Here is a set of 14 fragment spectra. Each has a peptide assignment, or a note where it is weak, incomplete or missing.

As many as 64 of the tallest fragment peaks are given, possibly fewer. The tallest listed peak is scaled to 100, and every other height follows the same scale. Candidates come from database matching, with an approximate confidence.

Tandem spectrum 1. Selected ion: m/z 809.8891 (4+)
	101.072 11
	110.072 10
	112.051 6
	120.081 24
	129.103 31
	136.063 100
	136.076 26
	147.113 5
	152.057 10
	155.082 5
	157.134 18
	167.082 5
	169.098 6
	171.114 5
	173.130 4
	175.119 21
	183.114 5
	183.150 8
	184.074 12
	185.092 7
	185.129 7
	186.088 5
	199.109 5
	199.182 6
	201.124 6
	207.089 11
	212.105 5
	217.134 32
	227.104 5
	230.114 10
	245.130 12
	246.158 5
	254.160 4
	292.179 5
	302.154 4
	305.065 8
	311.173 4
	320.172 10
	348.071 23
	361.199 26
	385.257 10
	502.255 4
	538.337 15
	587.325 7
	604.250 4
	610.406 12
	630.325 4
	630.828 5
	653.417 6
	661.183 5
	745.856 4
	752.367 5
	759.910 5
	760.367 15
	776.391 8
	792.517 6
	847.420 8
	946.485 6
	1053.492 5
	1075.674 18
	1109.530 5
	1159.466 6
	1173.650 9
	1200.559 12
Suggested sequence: ALPFGSEDARS(ph)PTYVTQYPSVLS(ph)PKPLR [0.25] / ALPFGS(ph)EDARSPTYVTQYPSVLS(ph)PKPLR [0.10] / ALPFGSEDARSPTYVT(ph)QYPSVLS(ph)PKPLR [0.05] / ALPFGSEDARSPTY(ph)VTQYPSVLS(ph)PKPLR [0.05] / something else [0.55]
Too few site-determining ions to place the modification firmly.
Fragment matches for the leading candidate:
- imm(Q), 101.072
- imm(F), 120.081
- imm(Y), 136.076
- a2, 157.134
- y1, 175.119
- b2, 185.129
- y3, 385.257
- y10-98^2, 538.337
- y10^2, 587.325
- y5, 610.406
- y7-98, 792.517
- y10-98, 1075.674
- y10, 1173.650

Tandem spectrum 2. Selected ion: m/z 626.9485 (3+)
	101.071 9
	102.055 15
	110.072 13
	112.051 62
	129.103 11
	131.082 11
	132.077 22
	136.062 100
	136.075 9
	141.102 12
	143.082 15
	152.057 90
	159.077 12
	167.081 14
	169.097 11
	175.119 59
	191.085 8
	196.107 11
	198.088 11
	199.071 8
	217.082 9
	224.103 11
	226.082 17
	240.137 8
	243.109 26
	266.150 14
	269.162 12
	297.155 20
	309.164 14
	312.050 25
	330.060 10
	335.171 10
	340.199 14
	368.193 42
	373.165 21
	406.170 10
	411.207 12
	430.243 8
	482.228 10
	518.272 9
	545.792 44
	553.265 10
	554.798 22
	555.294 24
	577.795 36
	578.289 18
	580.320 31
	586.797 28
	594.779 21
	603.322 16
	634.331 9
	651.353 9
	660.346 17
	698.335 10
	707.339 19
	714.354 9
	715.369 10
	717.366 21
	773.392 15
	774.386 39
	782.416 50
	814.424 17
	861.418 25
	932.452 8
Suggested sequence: AGS(ph)VAPPASEASGGGGGGAVSR [0.70] / AGSVAPPAS(ph)EASGGGGGGAVSR [0.20]
Too few site-determining ions to place the modification firmly.
Fragment matches for the leading candidate:
- a2, 101.071
- imm(E), 102.055
- y1, 175.119
- b3-98, 198.088
- internal-GGGA, 243.109
- internal-APP, 266.150
- b4-98, 297.155
- b5-98, 368.193
- internal-PPASE, 482.228
- internal-PPASEA, 553.265
- y7, 603.322
- y8, 660.346
- y17-18^2, 698.335
- y17^2, 707.339
- y9, 717.366
- y10, 774.386
- y11, 861.418
- y12, 932.452

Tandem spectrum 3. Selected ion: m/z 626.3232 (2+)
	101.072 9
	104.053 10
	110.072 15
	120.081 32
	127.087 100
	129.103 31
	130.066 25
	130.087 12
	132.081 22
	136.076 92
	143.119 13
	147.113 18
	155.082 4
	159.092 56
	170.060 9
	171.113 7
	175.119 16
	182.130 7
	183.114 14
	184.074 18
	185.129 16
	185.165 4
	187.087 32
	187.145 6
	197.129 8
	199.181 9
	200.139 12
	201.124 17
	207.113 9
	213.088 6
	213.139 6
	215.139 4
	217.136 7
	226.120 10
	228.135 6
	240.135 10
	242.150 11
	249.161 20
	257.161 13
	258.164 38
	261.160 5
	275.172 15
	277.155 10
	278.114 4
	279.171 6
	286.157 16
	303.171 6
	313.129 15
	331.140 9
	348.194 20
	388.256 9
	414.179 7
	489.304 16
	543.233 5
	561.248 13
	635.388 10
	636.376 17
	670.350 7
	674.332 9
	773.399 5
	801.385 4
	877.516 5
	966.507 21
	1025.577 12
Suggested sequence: VWGSWFTIQK [0.90]
Elemental formula: C62H86N14O14; Precursor mass error: -10.3 ppm; Order not fixed by the main ion series: V1-W2, G3-W5
Fragment matches:
- imm(Q), 101.072
- imm(F), 120.081
- y1-18, 129.103
- y1-17, 130.087
- y1, 147.113
- imm(W), 159.092
- y2-18, 257.161
- a2, 258.164
- y2, 275.172
- b2, 286.157
- internal-WGS-18, 313.129
- internal-WGS, 331.140
- y3, 388.256
- y4, 489.304
- y5, 636.376
- y8, 966.507

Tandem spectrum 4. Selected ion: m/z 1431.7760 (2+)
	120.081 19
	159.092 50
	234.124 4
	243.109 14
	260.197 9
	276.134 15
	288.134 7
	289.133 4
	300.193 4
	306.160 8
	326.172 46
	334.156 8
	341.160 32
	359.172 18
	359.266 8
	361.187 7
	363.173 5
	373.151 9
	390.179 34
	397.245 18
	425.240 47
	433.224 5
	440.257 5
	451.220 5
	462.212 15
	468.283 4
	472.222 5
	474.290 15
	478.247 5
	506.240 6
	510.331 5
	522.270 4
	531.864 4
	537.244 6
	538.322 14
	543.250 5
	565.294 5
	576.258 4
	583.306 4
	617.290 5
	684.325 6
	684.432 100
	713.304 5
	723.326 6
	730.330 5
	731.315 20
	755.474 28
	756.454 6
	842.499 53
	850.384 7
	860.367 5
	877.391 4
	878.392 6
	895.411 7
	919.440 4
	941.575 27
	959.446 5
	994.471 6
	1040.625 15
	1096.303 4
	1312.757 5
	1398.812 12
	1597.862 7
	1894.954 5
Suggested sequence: ATWFQNFVASIAGASASLVVSAPLDVIK [0.90]
Elemental formula: C133H208N32O38; Precursor mass error: +1.6 ppm; Order not fixed by the main ion series: A1-W3, Q5-F7, A9-A14, S15-L18, P23-L24, I27-K28
Fragment matches:
- imm(F), 120.081
- imm(W), 159.092
- internal-QN, 243.109
- y2, 260.197
- internal-FQ, 276.134
- internal-TW, 288.134
- internal-SLV, 300.193
- internal-WF-28, 306.160
- internal-PLD, 326.172
- internal-WF, 334.156
- b3-18, 341.160
- b3, 359.172
- y3, 359.266
- internal-NFV, 361.187
- internal-FQN, 390.179
- internal-PLDV, 425.240
- internal-WFQ, 462.212
- y4, 474.290
- a4, 478.247
- b4, 506.240
- internal-FQNF, 537.244
- internal-PLDVI, 538.322
- internal-WFQN, 576.258
- y6, 684.432
- b6-18, 730.330
- b6-17, 731.315
- y7, 755.474
- y8, 842.499
- b7-18, 877.391
- b7-17, 878.392
- b7, 895.411
- y9, 941.575
- b8, 994.471
- y10, 1040.625
- y14, 1398.812

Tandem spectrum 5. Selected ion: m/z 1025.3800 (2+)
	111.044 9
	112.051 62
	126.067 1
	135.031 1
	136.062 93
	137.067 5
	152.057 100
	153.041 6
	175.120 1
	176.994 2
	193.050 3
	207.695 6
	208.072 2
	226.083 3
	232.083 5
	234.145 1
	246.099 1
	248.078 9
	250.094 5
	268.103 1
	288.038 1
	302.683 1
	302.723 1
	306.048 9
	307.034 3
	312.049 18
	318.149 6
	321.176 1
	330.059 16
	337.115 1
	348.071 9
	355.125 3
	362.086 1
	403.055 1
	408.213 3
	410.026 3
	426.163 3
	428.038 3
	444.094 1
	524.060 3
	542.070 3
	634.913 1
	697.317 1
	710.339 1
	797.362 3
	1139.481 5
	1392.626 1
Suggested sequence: ES(ph)SSAASISGS(ph)ESGSSASSSK [0.15] / ESS(ph)SAASISGS(ph)ESGSSASSSK [0.15] / ESSS(ph)AASISGS(ph)ESGSSASSSK [0.10] / ES(ph)SSAASIS(ph)GSESGSSASSSK [0.10] / something else [0.50]
Too few site-determining ions to place the modification firmly.
Fragment matches for the leading candidate:
- y2, 234.145
- y3, 321.176
- y4, 408.213
- y8, 710.339
- y9, 797.362
- y13-98, 1139.481

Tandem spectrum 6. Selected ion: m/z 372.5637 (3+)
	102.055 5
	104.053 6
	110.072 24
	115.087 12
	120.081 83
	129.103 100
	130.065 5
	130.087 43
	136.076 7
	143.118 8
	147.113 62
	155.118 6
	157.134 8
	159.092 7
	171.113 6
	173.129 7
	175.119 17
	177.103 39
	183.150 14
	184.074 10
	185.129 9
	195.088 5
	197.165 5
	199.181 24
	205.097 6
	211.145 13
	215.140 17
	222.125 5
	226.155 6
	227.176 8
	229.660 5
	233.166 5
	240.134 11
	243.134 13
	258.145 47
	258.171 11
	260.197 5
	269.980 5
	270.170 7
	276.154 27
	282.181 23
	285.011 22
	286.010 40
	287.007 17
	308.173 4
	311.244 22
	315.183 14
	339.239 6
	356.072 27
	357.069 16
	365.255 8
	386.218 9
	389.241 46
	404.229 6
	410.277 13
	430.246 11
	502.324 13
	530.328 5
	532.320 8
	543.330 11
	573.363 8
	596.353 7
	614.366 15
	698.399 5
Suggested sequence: GFKPLAILEK [0.99]
Elemental formula: C54H90N12O13; Precursor mass error: -5.2 ppm; Order not fixed by the main ion series: G1-F2, K3-P4
Fragment matches:
- imm(E), 102.055
- imm(F), 120.081
- y1-18, 129.103
- y1-17, 130.087
- y1, 147.113
- internal-LA-28, 157.134
- a2, 177.103
- internal-PL-28, 183.150
- internal-LA, 185.129
- internal-IL-28, 199.181
- b2, 205.097
- internal-PL, 211.145
- internal-LE-28, 215.140
- internal-KP, 226.155
- internal-IL, 227.176
- internal-LE, 243.134
- y2-18, 258.145
- y2, 276.154
- internal-PLA, 282.181
- b3-18, 315.183
- internal-KPL, 339.239
- y3, 389.241
- internal-KPLA, 410.277
- b4, 430.246
- y4, 502.324
- b5, 543.330
- y5, 573.363
- b6-18, 596.353
- b6, 614.366

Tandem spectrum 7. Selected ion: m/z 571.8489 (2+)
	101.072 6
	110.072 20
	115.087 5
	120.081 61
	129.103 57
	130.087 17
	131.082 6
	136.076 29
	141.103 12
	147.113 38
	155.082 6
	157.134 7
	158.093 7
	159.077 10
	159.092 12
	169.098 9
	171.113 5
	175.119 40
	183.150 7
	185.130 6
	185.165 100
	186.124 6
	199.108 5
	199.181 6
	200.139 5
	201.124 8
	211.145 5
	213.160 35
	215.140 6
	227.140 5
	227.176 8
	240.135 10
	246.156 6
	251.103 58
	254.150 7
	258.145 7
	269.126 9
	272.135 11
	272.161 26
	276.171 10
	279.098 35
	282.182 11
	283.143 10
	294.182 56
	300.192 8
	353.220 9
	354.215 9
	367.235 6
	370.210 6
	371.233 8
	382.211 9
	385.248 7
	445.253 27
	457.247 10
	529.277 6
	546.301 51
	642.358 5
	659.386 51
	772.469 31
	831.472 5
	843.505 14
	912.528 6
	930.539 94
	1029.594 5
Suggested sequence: LVSALLTGVNR [0.99]
Elemental formula: C50H91N15O15; Precursor mass error: +1.2 ppm; Order not fixed by the main ion series: L1-V2, G8-N10
Fragment matches:
- internal-SA-28, 131.082
- internal-AL-28, 157.134
- y1-17, 158.093
- internal-SA, 159.077
- y1, 175.119
- internal-AL, 185.130
- a2, 185.165
- internal-LL-28, 199.181
- b2, 213.160
- internal-LT, 215.140
- internal-LL, 227.176
- internal-VSA-18, 240.135
- internal-SAL-18, 254.150
- internal-VSA, 258.145
- y2-17, 272.135
- internal-SAL, 272.161
- b3-18, 282.182
- b3, 300.192
- b4-18, 353.220
- b4, 371.233
- internal-SALL, 385.248
- y4, 445.253
- y5-17, 529.277
- y5, 546.301
- y6-17, 642.358
- y6, 659.386
- y7, 772.469
- y8, 843.505
- y9-18, 912.528
- y9, 930.539

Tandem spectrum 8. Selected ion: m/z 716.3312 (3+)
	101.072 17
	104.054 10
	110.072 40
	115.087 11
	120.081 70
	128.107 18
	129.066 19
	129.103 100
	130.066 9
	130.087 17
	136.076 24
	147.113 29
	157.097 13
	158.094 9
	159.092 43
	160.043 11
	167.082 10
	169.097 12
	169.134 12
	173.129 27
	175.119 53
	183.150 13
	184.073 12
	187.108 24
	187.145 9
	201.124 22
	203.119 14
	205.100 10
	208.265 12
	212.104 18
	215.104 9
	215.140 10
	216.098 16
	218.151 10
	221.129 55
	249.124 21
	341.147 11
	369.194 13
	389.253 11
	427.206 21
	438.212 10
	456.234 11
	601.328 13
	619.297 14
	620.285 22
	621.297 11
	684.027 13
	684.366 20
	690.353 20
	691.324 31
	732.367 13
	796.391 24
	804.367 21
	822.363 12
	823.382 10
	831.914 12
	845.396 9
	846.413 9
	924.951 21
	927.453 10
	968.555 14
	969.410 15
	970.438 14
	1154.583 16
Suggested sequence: VTWAPRDS(ph)PGPVNAYSHGR [0.99]
Elemental formula: C91H136N29O30P; Precursor mass error: -1.3 ppm; Order not fixed by the main ion series: V1-T2, W3-S8, P9-V12, N13-A14, H17-G18
Fragment matches:
- imm(H), 110.072
- imm(Y), 136.076
- y1-17, 158.094
- imm(W), 159.092
- a2, 173.129
- y1, 175.119
- b2, 201.124
- y3, 369.194
- y4, 456.234
- y5, 619.297
- y15-98^2, 796.391
- y7, 804.367
- y16-98^2, 831.914
- y17-98^2, 924.951
- y11, 1154.583

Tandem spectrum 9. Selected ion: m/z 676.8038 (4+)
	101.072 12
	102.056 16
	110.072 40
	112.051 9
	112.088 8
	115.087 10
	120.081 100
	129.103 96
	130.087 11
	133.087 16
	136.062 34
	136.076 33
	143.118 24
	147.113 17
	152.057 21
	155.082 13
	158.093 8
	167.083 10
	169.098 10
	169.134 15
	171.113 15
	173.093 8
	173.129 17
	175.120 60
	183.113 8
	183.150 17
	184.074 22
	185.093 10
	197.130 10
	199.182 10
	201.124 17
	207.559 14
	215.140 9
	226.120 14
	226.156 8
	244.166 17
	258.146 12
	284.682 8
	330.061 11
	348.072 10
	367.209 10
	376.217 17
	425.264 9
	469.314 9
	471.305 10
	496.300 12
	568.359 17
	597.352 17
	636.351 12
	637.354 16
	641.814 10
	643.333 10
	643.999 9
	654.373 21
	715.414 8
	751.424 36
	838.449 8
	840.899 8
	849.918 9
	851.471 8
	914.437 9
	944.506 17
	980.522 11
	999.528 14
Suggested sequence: TSSTHNMVHQS(ph)PSYTTNPGTALHR [0.40] / TS(ph)STHNMVHQSPSYTTNPGTALHR [0.10] / TSSTHNMVHQSPS(ph)YTTNPGTALHR [0.10] / TSSTHNMVHQSPSY(ph)TTNPGTALHR [0.05] / something else [0.35]
Too few site-determining ions to place the modification firmly.
Fragment matches for the leading candidate:
- imm(Q), 101.072
- imm(H), 110.072
- imm(R-17), 112.088
- imm(Y), 136.076
- y1-17, 158.093
- y1, 175.120
- y7-18^2, 367.209
- y7^2, 376.217
- y3, 425.264
- y4, 496.300
- y5, 597.352
- y6, 654.373
- y7, 751.424

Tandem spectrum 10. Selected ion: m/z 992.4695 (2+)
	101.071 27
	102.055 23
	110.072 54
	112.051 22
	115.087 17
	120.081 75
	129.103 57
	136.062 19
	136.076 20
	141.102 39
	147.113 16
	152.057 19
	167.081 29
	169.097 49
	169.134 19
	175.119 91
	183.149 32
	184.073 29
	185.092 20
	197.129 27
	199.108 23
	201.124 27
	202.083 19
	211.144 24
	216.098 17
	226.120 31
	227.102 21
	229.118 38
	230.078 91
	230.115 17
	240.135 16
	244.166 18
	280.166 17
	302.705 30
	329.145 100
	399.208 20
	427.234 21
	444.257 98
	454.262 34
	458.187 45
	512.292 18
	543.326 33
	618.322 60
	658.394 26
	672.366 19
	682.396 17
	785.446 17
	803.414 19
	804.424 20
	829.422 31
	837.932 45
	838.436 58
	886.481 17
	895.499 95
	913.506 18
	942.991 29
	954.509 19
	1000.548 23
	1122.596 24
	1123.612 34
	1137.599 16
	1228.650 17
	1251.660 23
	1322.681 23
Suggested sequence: NDVEISPETFSNIIT(ph)PK [0.80] / something else [0.20]
Fragment matches:
- imm(E), 102.055
- imm(F), 120.081
- y1-18, 129.103
- y1, 147.113
- a2, 202.083
- b2, 230.078
- y2, 244.166
- b3, 329.145
- b4, 458.187
- y11-98, 1228.650

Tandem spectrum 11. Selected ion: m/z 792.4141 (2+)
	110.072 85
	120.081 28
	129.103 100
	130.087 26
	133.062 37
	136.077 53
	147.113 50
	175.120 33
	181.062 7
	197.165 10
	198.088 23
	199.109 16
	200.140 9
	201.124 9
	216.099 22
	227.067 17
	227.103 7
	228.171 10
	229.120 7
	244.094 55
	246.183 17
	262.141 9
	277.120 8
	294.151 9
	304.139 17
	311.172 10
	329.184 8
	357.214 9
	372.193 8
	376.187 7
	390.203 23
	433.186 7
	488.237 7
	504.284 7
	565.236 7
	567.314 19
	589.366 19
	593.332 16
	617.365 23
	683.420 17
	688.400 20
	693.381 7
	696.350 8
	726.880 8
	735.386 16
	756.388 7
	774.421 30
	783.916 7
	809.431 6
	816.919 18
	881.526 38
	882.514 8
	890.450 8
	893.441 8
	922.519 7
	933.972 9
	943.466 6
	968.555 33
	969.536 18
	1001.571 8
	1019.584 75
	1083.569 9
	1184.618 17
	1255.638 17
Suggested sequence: DQPSHPLLEGTYVK [0.90]
Elemental formula: C71H110N18O23; Precursor mass error: +9.2 ppm; Order not fixed by the main ion series: D1-Q2, P3-H5, G10-Y12
Fragment matches:
- imm(H), 110.072
- y1-18, 129.103
- y1-17, 130.087
- imm(Y), 136.077
- y1, 147.113
- a2, 216.099
- b2-17, 227.067
- y2-18, 228.171
- b2, 244.094
- y2, 246.183
- b5, 565.236
- y5, 567.314
- y6, 696.350
- y7, 809.431
- y8, 922.519
- y9-18, 1001.571
- y9, 1019.584

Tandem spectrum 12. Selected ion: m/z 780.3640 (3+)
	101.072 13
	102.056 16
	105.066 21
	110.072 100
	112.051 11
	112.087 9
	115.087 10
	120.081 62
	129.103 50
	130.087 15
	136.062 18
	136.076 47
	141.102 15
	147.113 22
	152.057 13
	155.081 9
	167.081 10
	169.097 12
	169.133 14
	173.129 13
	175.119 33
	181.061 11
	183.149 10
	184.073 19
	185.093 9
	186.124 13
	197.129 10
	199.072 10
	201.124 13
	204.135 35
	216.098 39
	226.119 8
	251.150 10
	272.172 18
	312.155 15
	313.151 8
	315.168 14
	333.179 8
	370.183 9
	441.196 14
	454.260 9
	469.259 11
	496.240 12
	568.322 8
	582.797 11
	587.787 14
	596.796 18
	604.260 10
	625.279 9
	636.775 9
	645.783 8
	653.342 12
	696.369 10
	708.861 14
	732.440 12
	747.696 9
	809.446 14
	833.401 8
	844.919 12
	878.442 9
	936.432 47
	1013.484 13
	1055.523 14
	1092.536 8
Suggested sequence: RSGS(ph)VVQGNTSHLPVDEYEGK [0.65] / RS(ph)GSVVQGNTSHLPVDEYEGK [0.30]
Too few site-determining ions to place the modification firmly.
Fragment matches for the leading candidate:
- imm(Q), 101.072
- imm(E), 102.056
- imm(H), 110.072
- imm(R-17), 112.087
- y1-18, 129.103
- y1-17, 130.087
- imm(Y), 136.076
- y1, 147.113
- y2-18, 186.124
- y2, 204.135
- internal-PVD, 312.155
- y3-18, 315.168
- y3, 333.179
- b4-98, 370.183
- internal-PVDE, 441.196
- b5-98, 469.259
- y4, 496.240
- b6-98, 568.322
- b12-98^2, 596.796
- internal-PVDEY, 604.260
- y5, 625.279
- b12-18^2, 636.775
- b12^2, 645.783
- b13-98^2, 653.342
- parent-98^3, 747.696
- y8, 936.432
- b11-98, 1055.523

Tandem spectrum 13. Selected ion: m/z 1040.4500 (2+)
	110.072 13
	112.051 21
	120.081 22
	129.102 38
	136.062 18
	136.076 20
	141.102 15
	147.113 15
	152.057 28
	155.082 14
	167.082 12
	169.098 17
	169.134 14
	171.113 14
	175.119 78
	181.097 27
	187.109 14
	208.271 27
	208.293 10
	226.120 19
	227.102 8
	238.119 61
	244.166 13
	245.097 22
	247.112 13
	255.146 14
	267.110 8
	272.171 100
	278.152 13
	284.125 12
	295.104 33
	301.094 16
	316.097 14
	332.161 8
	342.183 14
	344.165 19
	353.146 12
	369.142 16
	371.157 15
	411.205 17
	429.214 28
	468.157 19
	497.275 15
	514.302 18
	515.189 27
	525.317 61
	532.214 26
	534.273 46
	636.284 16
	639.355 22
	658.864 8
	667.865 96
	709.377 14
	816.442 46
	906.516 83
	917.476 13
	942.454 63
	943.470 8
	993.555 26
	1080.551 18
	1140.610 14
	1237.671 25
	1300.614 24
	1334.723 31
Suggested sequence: (pyro)-QGM(ox)T(ph)SPVGYYTPGKPFDR [0.65] / (pyro)-QGM(ox)TS(ph)PVGYYTPGKPFDR [0.25]
Too few site-determining ions to place the modification firmly.
Fragment matches for the leading candidate:
- imm(F), 120.081
- imm(Y), 136.076
- y1, 175.119
- b3, 316.097
- y4, 534.273
- y7, 816.442
- y8, 917.476
- y9, 1080.551
- y11, 1300.614

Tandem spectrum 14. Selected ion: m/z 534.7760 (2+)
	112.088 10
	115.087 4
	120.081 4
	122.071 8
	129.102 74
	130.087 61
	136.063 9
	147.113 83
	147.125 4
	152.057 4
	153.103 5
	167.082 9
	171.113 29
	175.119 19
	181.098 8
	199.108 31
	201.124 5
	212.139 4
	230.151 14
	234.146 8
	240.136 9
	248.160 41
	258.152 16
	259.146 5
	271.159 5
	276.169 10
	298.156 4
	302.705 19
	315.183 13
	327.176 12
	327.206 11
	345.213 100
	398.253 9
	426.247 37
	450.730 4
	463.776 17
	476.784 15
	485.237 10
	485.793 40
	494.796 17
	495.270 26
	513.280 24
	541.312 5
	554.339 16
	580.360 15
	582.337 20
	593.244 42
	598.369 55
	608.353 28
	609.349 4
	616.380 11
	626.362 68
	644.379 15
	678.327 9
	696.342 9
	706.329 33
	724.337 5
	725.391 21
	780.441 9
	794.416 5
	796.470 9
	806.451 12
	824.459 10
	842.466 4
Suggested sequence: RTS(ph)VSLPTK [0.90] / RT(ph)SVSLPTK [0.05]
Too few site-determining ions to place the modification firmly.
Elemental formula: C42H78N13O17P; Precursor mass error: -0.2 ppm; Order not fixed by the main ion series: R1-T2, S3-L6
Fragment matches for the leading candidate:
- imm(R-17), 112.088
- y1-18, 129.102
- y1-17, 130.087
- y1, 147.113
- internal-PT-28, 171.113
- internal-PT-18, 181.098
- internal-PT, 199.108
- internal-SL, 201.124
- y2-18, 230.151
- y2, 248.160
- b2, 258.152
- b3-98, 327.176
- y3-18, 327.206
- y3, 345.213
- b4-98, 426.247
- b5-98, 513.280
- b5-18, 593.244
- b6-98, 626.362
- a6, 696.342
- b6-18, 706.329
- b6, 724.337
- b8-98, 824.459

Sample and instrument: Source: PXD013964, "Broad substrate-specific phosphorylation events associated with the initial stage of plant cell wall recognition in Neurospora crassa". Organism(s): Neurospora crassa. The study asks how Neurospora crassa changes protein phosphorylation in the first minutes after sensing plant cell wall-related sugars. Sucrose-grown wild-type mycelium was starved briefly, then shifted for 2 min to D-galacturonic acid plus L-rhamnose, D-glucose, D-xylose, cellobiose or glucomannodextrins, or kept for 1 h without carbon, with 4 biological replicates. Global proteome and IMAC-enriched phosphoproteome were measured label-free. The digest was prepared with trypsin. Acquisition instrument: Q Exactive.